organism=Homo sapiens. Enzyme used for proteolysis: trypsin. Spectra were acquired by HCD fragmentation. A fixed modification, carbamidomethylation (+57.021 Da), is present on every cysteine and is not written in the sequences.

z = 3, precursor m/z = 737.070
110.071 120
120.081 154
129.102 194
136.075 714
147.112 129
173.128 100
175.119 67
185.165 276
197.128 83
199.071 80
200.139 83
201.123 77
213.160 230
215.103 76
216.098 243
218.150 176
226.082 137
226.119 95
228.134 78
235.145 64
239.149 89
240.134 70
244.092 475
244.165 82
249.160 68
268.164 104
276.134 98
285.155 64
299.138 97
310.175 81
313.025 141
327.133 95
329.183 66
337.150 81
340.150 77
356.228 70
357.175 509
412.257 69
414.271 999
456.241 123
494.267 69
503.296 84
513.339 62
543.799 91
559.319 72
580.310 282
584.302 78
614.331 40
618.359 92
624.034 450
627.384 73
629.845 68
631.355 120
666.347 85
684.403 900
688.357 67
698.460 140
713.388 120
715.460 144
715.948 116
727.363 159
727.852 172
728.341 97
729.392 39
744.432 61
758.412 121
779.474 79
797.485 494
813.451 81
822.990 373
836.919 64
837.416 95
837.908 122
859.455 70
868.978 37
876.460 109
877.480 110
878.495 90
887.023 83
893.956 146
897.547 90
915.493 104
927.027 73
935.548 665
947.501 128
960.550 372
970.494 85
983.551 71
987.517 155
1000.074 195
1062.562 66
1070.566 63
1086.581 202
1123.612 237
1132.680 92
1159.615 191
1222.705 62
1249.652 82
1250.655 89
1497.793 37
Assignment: NELVQKFQVYYLGNVPVAK (99%)
PTMs: none; Theoretical neutral mass: 2208.1943 Da; Organism: Homo sapiens; Neutral mass: 2208.188 Da; Stretches of unproven order: N1-E2, P16-V17
Marked peaks:
y(4): 414.271
y(7): 684.403
imm(Y): 136.075
b(3): 357.175
y(8): 797.485
b(2): 244.092
y(9): 960.550
internal-LV-CO: 185.165
a(2): 216.098
y(10): 1123.612
internal-LV: 213.160
b(9): 1086.581
y(1)-H2O: 129.102
y(2): 218.150
b(8): 987.517
imm(F): 120.081
b(2)-H2O: 226.082
y(1): 147.112
b(4): 456.241
y(15)++: 877.480
internal-PVA: 268.164
internal-FQ: 276.134
internal-YY-CO: 299.138
internal-YY: 327.133
b(9)++: 543.799
b(10) isotope: 1250.655
b(8)-NH3: 970.494
internal-VQKF: 503.296
internal-VP: 197.128
y(2)-H2O: 200.139
b(10): 1249.652
y(14)++: 813.451
b(5): 584.302
internal-VQ: 228.134
y(2)-NH3: 201.123
b(3)-NH3: 340.150
y(6): 627.384
y(16)++: 927.027
y(17)++: 983.551
b(7): 859.455
internal-VQK: 356.228
b(8)++: 494.267
a(3): 329.183
internal-LGN: 285.155
y(5): 513.339
y(15)-NH3++: 868.978
y(13): 1497.793